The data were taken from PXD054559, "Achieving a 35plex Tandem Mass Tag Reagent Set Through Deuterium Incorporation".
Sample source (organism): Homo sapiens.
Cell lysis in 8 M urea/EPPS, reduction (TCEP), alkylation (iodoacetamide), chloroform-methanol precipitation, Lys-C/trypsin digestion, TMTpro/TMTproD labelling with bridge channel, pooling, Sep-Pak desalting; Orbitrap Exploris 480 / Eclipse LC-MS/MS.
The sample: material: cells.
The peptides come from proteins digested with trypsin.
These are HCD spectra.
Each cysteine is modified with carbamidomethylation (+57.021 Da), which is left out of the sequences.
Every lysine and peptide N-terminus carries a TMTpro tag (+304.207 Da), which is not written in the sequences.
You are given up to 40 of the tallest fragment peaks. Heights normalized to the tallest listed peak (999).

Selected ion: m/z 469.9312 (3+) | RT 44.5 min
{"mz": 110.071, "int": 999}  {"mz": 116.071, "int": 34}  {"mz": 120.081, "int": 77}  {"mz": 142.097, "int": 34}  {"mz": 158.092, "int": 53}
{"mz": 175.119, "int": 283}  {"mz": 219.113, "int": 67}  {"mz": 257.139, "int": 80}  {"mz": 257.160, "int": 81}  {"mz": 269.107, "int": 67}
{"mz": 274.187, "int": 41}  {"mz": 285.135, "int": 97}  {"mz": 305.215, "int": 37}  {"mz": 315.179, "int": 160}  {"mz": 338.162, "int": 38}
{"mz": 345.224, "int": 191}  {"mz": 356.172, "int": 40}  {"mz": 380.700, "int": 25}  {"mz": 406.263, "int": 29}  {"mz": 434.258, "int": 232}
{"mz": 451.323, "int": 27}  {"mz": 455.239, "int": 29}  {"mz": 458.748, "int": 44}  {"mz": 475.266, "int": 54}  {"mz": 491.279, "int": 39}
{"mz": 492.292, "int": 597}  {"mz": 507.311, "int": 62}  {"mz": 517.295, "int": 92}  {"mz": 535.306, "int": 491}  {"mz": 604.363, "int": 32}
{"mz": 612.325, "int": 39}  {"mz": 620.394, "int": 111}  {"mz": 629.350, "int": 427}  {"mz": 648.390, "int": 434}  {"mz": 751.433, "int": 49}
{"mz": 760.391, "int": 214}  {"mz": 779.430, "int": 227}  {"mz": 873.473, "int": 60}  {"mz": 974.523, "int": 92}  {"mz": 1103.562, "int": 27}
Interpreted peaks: y1 +R (175.12); y2 +V (274.19); y3 +A (345.22); y4 +F (492.29); y5 +H (629.35); y5²⁺ (315.18); y6 +M (760.39); y6²⁺ (380.70); y7 +L (873.47); y8 +T (974.52); b1 +E (434.26); b2 +T (535.31); b3 +L (648.39); b4 +M (779.43); b5²⁺ +H (458.75); y1-NH3 (158.09); y2-NH3 (257.16); y4-NH3 (475.27); y5-NH3 (612.33); b2-H2O (517.30); a1 (406.26); a2 (507.31); a3 (620.39); a4 (751.43); int. FA (219.11); int. HF-CO (257.14); int. MH (269.11); int. HF (285.14); int. HFA (356.17); int. HFAV (455.24); imm H (110.07); imm F (120.08); intact tag (305.22)
What it could be: {"ETLMHFAVR": "firm, 99%"}
Formula: C57[13C]7H103N15[15N]2O16S
Calculated monoisotopic mass: 1406.7665 Da
Precursor error: +3.7 ppm
Matched intensity: 96%
Bonds covered: 8 of 8
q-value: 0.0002
Organism: Homo sapiens
Measured neutral mass: 1406.772 Da